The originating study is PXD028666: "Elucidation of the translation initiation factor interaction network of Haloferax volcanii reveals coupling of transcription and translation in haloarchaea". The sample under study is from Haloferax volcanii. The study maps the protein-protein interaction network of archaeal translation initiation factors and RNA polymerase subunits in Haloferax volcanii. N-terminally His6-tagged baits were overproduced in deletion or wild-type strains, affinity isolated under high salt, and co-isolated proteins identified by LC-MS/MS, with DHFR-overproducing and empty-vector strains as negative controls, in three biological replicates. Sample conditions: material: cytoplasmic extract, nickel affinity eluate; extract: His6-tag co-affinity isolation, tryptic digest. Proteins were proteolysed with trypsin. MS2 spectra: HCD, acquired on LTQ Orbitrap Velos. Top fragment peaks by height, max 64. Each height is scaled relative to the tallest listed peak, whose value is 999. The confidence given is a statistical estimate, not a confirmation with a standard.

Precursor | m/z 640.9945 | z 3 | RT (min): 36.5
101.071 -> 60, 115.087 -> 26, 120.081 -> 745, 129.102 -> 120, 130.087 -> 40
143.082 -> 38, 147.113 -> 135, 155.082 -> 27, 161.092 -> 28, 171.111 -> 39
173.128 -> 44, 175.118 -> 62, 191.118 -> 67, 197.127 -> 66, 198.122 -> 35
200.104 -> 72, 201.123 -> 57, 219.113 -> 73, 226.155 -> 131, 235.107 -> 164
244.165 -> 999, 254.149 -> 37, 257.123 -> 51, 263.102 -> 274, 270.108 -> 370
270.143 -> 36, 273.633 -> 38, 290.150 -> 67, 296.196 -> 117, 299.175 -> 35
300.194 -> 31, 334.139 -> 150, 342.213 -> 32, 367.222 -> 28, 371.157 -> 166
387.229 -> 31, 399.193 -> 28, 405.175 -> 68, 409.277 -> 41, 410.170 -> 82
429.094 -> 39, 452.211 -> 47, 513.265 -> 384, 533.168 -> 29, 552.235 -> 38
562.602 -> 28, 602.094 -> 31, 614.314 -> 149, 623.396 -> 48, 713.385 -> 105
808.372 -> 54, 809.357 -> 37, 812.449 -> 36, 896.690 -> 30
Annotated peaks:
147.113,y1+ +K
244.165,y2+ +P
513.265,y5+ +PGD
614.314,y6+ +T
713.385,y7+ +V
812.449,y8+ +V
263.102,b2+ +FD
410.170,b3+ +F
129.102,y1-H2O+
130.087,y1-NH3+
226.155,y2-H2O+
235.107,a2+
115.087,int. AA-CO
143.082,int. AA
155.082,int. PG
171.111,int. GL
173.128,int. VT-CO
191.118,int. FA-CO
200.104,int. AQ
201.123,int. VT
219.113,int. FA
257.123,int. AQG
270.108,int. PGD
290.150,int. FAA
300.194,int. VVT
334.139,int. DFA
371.157,int. TPGD
405.175,int. DFAA
101.071,immonium Q
120.081,immonium F
Interpretation: FDFAAAQGLTSVVTPGDPK 99%
Modified residues: none
Chemical formula: C87H133N21O28
Calculated mass: 1919.9629 Da
Precursor mass error: -0.6 ppm
Bond coverage: 8 of 18